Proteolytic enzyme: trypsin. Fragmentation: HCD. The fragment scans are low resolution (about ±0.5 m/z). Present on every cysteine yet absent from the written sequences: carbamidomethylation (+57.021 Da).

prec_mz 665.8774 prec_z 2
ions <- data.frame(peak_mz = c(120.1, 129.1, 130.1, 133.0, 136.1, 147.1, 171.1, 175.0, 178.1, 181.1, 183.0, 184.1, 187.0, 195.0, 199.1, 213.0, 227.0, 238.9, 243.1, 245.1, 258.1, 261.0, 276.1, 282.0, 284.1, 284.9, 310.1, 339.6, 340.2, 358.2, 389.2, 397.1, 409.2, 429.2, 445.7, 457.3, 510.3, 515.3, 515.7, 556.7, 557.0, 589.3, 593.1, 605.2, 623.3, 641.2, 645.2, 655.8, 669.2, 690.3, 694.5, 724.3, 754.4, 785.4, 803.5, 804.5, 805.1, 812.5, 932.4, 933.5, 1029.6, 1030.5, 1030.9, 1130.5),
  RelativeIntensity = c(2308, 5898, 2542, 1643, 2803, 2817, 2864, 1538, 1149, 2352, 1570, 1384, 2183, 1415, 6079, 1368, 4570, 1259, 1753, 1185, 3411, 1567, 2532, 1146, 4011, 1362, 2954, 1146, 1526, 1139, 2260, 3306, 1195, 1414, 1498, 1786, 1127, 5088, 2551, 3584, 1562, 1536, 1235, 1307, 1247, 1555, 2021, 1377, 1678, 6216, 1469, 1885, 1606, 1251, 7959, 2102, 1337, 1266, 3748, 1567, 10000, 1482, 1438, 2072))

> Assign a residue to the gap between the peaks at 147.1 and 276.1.
A gap of 129.0 fits glutamate (E), residue mass 129.0.

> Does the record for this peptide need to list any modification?
No, nothing to report.

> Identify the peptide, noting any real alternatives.
LSTPELTSLLEK (prob. 0.99)

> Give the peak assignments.
129.1 (y1-H2O) | 147.1 (y1) | 183.0 (b2-H2O) | 258.1 (y2-H2O) | 276.1 (y2) | 284.1 (b3-H2O) | 389.2 (y3) | 510.3 (b5-H2O) | 515.3 (y9^2+) | 589.3 (y5) | 623.3 (b6-H2O) | 641.2 (b6) | 690.3 (y6) | 724.3 (b7-H2O) | 785.4 (y7-H2O) | 803.5 (y7) | 804.5 (y7 M+1) | 932.4 (y8) | 933.5 (y8 M+1) | 1029.6 (y9) | 1030.5 (y9 M+1) | 1130.5 (y10)

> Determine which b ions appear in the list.
b6.

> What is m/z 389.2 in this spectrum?
The ion y3 gives the peak at m/z 389.2; it corresponds to the last 3 residues (LEK), charge 1+.

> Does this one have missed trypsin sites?
Count: 0.